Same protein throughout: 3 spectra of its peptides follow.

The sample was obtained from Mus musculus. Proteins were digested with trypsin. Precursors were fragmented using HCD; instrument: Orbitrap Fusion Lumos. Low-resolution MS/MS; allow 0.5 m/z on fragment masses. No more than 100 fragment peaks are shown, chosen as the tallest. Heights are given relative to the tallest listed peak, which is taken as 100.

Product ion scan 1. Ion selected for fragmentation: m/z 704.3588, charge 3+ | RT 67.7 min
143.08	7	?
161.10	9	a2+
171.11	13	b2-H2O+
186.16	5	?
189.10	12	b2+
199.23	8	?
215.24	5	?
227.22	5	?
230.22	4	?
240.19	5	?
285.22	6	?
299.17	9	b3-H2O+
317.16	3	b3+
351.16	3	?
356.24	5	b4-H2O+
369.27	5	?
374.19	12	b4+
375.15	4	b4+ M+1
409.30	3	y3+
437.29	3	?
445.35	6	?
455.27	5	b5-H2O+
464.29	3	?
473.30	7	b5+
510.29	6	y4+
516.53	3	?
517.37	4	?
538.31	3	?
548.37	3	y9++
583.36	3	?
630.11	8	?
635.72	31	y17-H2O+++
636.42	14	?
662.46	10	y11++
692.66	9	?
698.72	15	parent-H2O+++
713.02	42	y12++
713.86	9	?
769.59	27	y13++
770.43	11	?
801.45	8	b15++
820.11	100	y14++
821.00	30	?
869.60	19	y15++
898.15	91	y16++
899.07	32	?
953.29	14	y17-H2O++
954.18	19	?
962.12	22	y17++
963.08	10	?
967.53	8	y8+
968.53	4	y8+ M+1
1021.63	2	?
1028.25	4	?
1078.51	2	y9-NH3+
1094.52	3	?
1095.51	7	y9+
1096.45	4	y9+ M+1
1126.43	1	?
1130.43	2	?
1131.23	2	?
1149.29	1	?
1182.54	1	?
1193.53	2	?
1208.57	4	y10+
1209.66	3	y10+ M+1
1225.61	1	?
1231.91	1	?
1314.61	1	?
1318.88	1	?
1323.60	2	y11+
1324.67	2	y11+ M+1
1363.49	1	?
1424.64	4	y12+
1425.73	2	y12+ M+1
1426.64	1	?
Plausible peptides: {"STQGVTLTDLQEAEKTFSR": 0.99}

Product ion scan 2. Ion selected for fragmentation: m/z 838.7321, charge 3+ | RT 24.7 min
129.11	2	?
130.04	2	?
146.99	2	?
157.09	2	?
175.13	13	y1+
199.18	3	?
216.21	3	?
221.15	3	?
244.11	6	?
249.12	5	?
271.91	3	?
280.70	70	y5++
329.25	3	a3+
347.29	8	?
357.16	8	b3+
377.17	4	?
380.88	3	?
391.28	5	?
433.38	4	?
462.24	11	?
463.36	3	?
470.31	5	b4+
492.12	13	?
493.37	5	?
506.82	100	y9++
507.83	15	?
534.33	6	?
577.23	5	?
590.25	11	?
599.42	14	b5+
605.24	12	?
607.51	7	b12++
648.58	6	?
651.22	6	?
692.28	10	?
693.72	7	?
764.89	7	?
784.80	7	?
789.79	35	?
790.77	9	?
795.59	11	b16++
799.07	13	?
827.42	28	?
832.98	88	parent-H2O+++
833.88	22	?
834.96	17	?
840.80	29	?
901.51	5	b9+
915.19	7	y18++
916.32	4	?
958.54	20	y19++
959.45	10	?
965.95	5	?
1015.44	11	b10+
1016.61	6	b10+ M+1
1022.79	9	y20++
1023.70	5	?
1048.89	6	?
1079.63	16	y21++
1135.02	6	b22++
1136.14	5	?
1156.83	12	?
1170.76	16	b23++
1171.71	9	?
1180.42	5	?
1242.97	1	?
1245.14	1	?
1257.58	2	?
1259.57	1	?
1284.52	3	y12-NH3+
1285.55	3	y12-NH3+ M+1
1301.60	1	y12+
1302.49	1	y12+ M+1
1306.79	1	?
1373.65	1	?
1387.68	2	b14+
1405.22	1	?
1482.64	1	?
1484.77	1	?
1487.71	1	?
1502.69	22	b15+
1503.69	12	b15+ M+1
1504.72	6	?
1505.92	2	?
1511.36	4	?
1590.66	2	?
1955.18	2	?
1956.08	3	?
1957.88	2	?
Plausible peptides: {"LSRLESGGTNPTSSDSYSDRASAR": 0.99}

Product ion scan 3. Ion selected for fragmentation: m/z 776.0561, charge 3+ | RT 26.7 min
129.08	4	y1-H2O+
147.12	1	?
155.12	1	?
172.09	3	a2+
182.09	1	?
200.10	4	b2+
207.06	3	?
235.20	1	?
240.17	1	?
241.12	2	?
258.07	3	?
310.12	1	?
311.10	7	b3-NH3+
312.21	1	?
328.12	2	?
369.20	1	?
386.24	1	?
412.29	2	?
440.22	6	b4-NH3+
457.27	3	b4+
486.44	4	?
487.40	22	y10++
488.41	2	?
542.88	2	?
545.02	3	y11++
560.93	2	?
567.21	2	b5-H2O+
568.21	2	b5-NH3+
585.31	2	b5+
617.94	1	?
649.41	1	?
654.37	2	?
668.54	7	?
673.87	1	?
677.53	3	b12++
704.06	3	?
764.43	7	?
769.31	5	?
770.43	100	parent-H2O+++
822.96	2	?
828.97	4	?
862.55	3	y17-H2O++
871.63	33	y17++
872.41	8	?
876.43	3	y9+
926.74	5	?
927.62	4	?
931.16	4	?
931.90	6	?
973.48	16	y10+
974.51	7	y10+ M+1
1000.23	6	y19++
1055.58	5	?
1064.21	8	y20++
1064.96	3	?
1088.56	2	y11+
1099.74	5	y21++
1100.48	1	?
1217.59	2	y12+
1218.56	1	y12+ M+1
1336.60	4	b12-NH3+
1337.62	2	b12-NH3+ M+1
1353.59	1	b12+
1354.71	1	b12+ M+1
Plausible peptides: {"QAQEQPGEKLEDPGGLEGSTKK": 0.99}

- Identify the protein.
  Protein phosphatase 1 regulatory subunit 12B (Ppp1r12b, Q8BG95).

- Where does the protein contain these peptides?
  STQGVTLTDLQEAEKTFSR (644-662), QAQEQPGEKLEDPGGLEGSTKK (668-689), LSRLESGGTNPTSSDSYSDRASAR (828-851).

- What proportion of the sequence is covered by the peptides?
  The peptides include 65 of the 976 residues of the protein (7%).